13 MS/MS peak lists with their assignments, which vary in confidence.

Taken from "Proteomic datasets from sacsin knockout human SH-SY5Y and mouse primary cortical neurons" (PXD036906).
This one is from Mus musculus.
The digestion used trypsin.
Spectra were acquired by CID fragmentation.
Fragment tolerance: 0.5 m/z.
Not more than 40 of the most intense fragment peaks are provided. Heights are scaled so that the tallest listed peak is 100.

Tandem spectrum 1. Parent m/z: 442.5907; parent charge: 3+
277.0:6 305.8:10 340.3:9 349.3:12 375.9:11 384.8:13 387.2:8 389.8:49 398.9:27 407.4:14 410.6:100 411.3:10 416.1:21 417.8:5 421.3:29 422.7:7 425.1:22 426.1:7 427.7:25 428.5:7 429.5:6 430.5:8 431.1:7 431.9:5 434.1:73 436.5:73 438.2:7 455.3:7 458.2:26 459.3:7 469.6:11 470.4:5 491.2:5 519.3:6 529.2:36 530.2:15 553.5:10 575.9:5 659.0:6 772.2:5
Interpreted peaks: 387.2 y3 +VLR; 458.2 y4 +A; 529.2 y5 +A; 422.7 y8++ +ESV; 398.9 b6++; 434.1 b7++ +A; 469.6 b8++ +A; 519.3 b9++ +V; 575.9 b10++ +L; 340.3 b5-H2O++; 389.8 b6-H2O++; 425.1 b7-H2O++; 349.3 b5++ or y7-H2O++; 436.5 prec-H2O+++; 459.3 y4 isotope; 530.2 y5 isotope
Interpretation: (tmt)-HGGESVAAVLR with an M+1 precursor (0.99)
Calculated mass: 1323.7462 Da
Matched intensity: 54%

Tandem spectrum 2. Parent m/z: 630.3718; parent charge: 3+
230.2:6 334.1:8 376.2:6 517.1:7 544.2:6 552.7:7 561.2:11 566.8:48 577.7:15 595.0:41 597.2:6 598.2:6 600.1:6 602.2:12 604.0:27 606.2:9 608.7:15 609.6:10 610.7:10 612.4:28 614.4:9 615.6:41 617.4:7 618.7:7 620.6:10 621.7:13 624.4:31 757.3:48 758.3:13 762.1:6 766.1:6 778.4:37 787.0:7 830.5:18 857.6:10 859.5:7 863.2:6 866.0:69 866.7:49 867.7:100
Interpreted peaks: 376.2 y1 +K(tmt); 561.2 y3 +NA; 787.0 y11++; 566.8 b7++; 615.6 b8++ +P; 517.1 b2-H2O; 606.2 a3 or b8-H2O++; 757.3 y5 or b11++; 624.4 prec-H2O+++
Interpretation: (tmt)-SW(diox)VQTLRPVNAK(tmt) (0.70)

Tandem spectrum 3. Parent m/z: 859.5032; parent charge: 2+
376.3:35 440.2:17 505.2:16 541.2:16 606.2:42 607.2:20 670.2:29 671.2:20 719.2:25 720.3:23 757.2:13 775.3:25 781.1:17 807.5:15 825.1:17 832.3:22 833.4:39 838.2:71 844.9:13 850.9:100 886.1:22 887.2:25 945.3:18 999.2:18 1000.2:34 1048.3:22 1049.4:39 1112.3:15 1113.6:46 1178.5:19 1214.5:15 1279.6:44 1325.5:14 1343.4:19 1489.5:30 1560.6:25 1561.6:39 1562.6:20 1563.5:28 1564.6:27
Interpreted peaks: 376.3 y1 +K(tmt); 505.2 y2 +E; 606.2 y3 +T; 719.2 y4 +L; 832.3 y5 +L; 1048.3 y7 +SE; 440.2 b2 +(tmt)-PL; 541.2 b3 +T; 670.2 b4 +E; 757.2 b5 +S; 886.1 b6 +E; 999.2 b7 +L; 1112.3 b8 +L; 607.2 y3 isotope
Interpretation: (tmt)-PLTESELLTEK(tmt) (0.99)
Calculated mass: 1716.9915 Da
Error: +0.2 ppm
Matched intensity: 29%

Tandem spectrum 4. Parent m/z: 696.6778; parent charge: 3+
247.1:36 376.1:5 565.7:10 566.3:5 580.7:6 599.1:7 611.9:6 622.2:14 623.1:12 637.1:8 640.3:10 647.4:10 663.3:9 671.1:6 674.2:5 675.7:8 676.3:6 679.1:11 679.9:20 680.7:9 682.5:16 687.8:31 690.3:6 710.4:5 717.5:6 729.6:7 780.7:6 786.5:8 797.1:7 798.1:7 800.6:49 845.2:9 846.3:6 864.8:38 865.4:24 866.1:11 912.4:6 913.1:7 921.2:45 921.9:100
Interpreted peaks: 247.1 y2 +PM; 845.2 y7; 565.7 b8++; 622.2 b9++ +I; 800.6 b12++ +ENI; 864.8 b13++ +E; 921.9 b14++ +L; 912.4 b14-H2O++; 846.3 y7 isotope
Interpretation: (tmt)-EYFGAFGEIENIELPM (0.60)

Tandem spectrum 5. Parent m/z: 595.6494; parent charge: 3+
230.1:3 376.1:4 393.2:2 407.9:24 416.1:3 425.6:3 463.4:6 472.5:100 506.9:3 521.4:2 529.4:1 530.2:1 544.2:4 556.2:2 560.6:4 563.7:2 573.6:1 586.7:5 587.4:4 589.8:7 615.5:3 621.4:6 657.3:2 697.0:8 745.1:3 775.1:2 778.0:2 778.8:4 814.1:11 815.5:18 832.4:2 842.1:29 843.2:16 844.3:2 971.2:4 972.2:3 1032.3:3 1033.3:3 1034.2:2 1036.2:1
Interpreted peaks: 376.1 y1 +K(tmt); 544.2 y3 +AP; 407.9 y6++ +GGR; 472.5 y7++ +E; 586.7 y10++ +GGN(deam); 697.0 y12++ +YG; 842.1 b6; 971.2 b7 +E; 621.4 b10++ +GGR; 814.1 a6 or y6; 843.2 b6 isotope; 972.2 b7 isotope
Interpretation: (tmt)-YYGGGN(deam)EGGRAPK(tmt) (0.95)
Calculated mass: 1783.9259 Da
Error: +0.3 ppm
Matched intensity: 70%

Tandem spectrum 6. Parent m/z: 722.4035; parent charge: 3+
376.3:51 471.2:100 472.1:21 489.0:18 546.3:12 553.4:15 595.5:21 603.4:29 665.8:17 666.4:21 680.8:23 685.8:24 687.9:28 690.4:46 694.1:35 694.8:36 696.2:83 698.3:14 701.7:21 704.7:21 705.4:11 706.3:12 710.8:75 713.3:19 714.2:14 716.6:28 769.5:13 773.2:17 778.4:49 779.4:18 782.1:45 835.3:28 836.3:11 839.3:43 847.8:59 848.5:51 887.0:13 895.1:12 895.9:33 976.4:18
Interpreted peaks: 376.3 y1 +K(tmt); 546.3 y3 +GI; 603.4 y4 +G; 690.4 y5 +S; 976.4 y8 +N(deam)GN; 553.4 y9++ +E; 665.8 y11++ +PQ; 694.8 y12++ +G; 847.8 y15++ +PPL; 471.2 b2 +(tmt)-QI; 778.4 b5 +PPL; 835.3 b6 +G; 595.5 b9++ +PQE; 782.1 b13++; 839.3 b15++ +GG; 895.9 b16++ +I; 716.6 prec-H2O+++; 472.1 b2 isotope; 779.4 b5 isotope; 836.3 b6 isotope
Interpretation: (tmt)-QIPPLGPQEN(deam)GNSGGIK(tmt) (0.60) or (tmt)-QIPPLGPQENGN(deam)SGGIK(tmt) (0.35)

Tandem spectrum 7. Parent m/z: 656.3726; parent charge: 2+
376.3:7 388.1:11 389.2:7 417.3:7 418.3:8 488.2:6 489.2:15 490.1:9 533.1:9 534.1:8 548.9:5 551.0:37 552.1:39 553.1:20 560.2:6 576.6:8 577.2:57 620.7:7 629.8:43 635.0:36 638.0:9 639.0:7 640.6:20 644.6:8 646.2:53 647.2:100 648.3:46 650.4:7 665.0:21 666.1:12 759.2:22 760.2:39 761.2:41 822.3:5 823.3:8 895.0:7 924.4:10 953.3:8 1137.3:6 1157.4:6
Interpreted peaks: 417.3 y3 +ELR; 488.2 y4 +A; 646.2 y6 +SA; 759.2 y7 +I; 552.1 b3 +(tmt)-HGQ; 665.0 b4 +I; 823.3 b6 +SA
Interpretation: (tmt)-HGQISAAELR with an M+1 precursor (0.90)
Calculated mass: 1309.7305 Da
Matched intensity: 20%

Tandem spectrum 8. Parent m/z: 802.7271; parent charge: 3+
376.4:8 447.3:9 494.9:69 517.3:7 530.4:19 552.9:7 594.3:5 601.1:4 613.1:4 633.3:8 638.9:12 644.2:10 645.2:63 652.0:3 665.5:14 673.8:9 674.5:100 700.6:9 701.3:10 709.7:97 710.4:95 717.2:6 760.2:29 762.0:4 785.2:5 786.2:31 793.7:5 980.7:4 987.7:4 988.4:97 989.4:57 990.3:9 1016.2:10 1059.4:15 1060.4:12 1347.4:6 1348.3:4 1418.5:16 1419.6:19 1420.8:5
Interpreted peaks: 376.4 y1 +K(tmt); 447.3 y2 +A; 633.3 y4 +GE; 988.4 y7 +PEE; 494.9 y7++; 1059.4 y8 +A; 530.4 y8++; 594.3 y10++ +GA; 652.0 y11++ +D; 517.3 b3 +(tmt)-EAS; 717.2 b5 +AE; 552.9 b10++; 638.9 b12++ +DG; 1347.4 b13 +A; 674.5 b13++; 1418.5 b14 +A; 709.7 b14++; 601.1 b11-H2O++; 665.5 b13-H2O++; 701.3 b14-H2O++ or b14-NH3++; 1016.2 b20++ or y20-NH3++; 989.4 y7 isotope; 1060.4 y8 isotope; 1348.3 b13 isotope
Interpretation: (tmt)-EASAESTGAADGAAPEEGEAK(tmt) (0.99)
Calculated mass: 2405.1600 Da
Error: -0.2 ppm
Matched intensity: 66%

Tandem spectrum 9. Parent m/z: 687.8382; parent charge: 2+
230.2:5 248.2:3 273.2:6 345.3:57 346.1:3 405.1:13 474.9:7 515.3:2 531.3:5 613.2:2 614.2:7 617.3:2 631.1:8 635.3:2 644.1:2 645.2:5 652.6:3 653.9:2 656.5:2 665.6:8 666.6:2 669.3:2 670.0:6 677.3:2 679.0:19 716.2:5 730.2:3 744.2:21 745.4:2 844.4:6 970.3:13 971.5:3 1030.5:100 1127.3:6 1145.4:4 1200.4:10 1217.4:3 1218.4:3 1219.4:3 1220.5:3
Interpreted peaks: 405.1 y3 +TER; 631.1 y5 +PE; 730.2 y6 +V; 844.4 y7 +N; 1030.5 y9 +GE; 345.3 b1 +(tmt)-N(deam); 531.3 b3 +GE; 645.2 b4 +N; 744.2 b5 +V; 970.3 b7 +PE; 1200.4 b9 +TE; 613.2 y5-H2O; 614.2 y5-NH3; 679.0 prec-H2O++; 745.4 b5 isotope; 971.5 b7 isotope
Interpretation: (tmt)-N(deam)GENVPETER (0.99)
Calculated mass: 1373.6626 Da
Error: -0.5 ppm
Matched intensity: 76%

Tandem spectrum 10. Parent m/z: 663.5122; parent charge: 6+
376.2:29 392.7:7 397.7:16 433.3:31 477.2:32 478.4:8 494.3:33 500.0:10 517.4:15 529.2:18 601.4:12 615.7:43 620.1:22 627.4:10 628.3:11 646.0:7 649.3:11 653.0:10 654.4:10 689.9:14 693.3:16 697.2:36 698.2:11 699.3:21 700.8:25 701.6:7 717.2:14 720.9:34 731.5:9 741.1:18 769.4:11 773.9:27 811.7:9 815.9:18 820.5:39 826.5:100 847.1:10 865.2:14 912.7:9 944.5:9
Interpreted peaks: 376.2 y1 +K(tmt); 477.2 y2 +T; 826.5 y21+++; 529.2 b3 +(tmt)-DLA; 697.2 b5 +PA; 865.2 b7 +PA; 433.3 b7++; 478.4 y2 isotope; 698.2 b5 isotope
Interpretation: (tmt)-DLAPAPAPAPAPSLPGNLGDGTLSC(cam)RPEC(cam)SGELTK(tmt) with an M+1 precursor (0.60)

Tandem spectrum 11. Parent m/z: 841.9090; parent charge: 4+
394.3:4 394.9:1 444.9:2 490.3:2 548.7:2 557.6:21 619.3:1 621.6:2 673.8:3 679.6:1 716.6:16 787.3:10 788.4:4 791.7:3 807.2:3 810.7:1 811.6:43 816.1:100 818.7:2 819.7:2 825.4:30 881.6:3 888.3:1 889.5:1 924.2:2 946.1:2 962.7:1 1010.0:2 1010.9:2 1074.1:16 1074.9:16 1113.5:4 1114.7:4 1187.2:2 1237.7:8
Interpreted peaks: 787.3 y5; 394.3 y5++; 1113.5 y8 +PQT; 557.6 y8++; 621.6 y9++ +Q; 788.4 y5 isotope
Interpretation: (tmt)-MQVDQEEPH(cam)TEEQQQQPQTPAENK(tmt) (0.15) or (tmt)-M(cam)QVDQEEPHTEEQQQQPQTPAENK(tmt) (0.15)

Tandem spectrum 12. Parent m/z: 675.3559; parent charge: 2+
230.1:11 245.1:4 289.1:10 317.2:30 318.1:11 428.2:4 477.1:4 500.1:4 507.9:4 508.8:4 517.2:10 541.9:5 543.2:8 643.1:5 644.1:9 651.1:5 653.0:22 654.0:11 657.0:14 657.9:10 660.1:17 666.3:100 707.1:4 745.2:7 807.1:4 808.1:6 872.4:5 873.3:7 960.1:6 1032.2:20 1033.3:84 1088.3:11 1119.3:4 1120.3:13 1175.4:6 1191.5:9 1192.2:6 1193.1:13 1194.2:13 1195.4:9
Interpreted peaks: 477.1 y5; 517.2 y10++; 317.2 b1 +(tmt)-S; 643.1 b4 +PQT; 872.4 b6 +TQ; 245.1 y2-NH3; 230.1 y5-H2O++; 507.9 y10-H2O++; 289.1 a1; 666.3 prec-H2O++
Interpretation: (tmt)-SPQTTQSGASR with an M+1 precursor (0.35)

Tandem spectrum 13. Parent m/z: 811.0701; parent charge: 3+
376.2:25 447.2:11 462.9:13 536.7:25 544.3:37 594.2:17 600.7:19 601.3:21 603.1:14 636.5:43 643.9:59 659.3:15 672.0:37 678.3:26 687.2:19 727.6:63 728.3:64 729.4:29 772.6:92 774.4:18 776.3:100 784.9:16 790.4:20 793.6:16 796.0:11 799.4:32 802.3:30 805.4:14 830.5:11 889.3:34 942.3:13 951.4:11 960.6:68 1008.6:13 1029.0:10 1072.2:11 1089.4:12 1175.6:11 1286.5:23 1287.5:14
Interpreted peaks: 772.6 y6; 1089.4 y9 +N(deam)SD; 462.9 b6++; 601.3 b8++ +FE; 636.5 b9++ +A; 672.0 b10++ +A; 830.5 b13++ +N(deam)SD; 951.4 b15++ +EL; 1008.6 b16++ +N; 536.7 b7++ or y9-H2O++; 805.4 prec-H2O+++
Interpretation: (tmt)-VETLHDFEAAN(deam)SDELNLQR (0.90)
Calculated mass: 2430.1866 Da
Error: +0.8 ppm
Matched intensity: 26%